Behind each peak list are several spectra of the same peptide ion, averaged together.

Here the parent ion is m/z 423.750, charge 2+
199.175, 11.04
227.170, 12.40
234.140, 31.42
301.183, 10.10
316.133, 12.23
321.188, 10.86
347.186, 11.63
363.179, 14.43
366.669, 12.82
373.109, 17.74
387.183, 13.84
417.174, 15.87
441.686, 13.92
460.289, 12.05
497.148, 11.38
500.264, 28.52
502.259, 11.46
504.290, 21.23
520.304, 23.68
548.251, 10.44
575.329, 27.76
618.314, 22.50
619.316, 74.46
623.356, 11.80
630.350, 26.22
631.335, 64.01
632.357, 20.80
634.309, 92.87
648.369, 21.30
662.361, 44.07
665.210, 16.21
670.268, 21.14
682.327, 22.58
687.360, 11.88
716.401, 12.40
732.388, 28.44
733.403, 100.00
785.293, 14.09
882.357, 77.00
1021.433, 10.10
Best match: IASDIISK, very high, 99%
Modifications: none
Elemental formula: C37H67N9O13
Calculated mass: 845.4858 Da
Share of listed intensity explained: 24%
Bond coverage: 6 of 7
Residues whose order the peaks leave open: S7-K8
Peaks accounted for:
234.140	y2
575.329	y5
662.361	y6
733.403	y7
387.183	b4
500.264	b5

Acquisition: Organism(s): Zea mays. Method used for fragmentation: CID.